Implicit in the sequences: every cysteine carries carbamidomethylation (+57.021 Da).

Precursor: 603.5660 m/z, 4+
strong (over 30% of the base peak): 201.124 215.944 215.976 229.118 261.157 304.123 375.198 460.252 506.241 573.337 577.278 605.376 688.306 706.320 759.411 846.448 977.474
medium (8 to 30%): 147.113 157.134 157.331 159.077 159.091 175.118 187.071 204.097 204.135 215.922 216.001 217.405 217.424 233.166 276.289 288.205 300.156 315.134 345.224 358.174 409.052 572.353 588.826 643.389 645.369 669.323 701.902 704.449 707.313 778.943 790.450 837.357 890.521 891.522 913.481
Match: LADLIERDHLLLATMEAMNGGK (prob. 98%)
Calculated monoisotopic mass: 2410.2349 Da | Error: +0.0 ppm | Explained intensity: 30% | Bond coverage: 12 of 21 | Protein match: Aldehyde dehydrogenase 1A1 (ALDH1A1, P48644) | Location: 92-113
Annotation: [(577.278, "y(6)"), (706.320, "y(7)"), (506.241, "y(5)"), (375.198, "y(4)"), (261.157, "y(3)"), (688.306, "y(7)-H2O"), (778.943, "b(14)-H2O^2"), (300.156, "b(3)"), (645.369, "b(11)^2"), (147.113, "y(1)"), (588.826, "b(10)^2"), (157.134, "a(2)"), (358.174, "y(4)-NH3"), (204.135, "y(2)"), (701.902, "b(12)^2"), (837.357, "y(8)")]

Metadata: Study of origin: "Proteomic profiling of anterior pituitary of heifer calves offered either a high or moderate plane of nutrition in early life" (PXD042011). The sample derives from Bos taurus. Conditions of this sample: material: anterior pituitary; time: 21 weeks of age. Cleaved with trypsin. Mass spectrometer: Q Exactive HF. Fragmentation method: HCD.